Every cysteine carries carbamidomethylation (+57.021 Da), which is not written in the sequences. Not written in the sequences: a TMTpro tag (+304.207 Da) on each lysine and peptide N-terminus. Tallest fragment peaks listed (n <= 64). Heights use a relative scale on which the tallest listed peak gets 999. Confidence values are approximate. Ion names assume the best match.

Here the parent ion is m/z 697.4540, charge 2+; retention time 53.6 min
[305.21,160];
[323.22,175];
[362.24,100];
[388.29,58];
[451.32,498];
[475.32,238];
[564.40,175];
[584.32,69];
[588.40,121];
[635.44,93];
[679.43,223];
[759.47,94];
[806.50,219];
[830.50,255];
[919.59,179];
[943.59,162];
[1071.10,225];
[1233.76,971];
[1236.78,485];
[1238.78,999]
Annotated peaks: y1+ = 451.32, y2+ = 564.40, y3+ = 635.44, y5+ = 806.50, y6+ = 919.59, b1+ = 362.24, b2+ = 475.32, b3+ = 588.40, b5+ = 759.47, b6+ = 830.50, b7+ = 943.59, tag ion = 305.21
Ranking:
1. GILGNAIK - 99%
Modified residues: only the fixed ones; Formula: C51[13C]14H114N12[15N]4O16; Calculated mass: 1392.8950 Da; Mass error: -1.1 ppm; Bond coverage: 6 of 7; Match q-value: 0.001; Protein match: Phospholipid hydroperoxide glutathione peroxidase GPX4 (GPX4, P36969); Location: 155-162; Organism: Homo sapiens; Stretches of unproven order: G4-N5

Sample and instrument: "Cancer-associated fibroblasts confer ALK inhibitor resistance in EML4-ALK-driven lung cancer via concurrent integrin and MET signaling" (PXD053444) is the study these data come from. Organism(s): Homo sapiens. Conditions of this sample: run type: fraction series; extract: whole proteome (no phospho-enrichment); tmt channels: vehicle (DMSO) or ALK inhibitor (AL1), monoculture or coculture with fibroblasts, 4 replicates each; fraction: 01. The protease used was trypsin. The measurements were made on Q Exactive.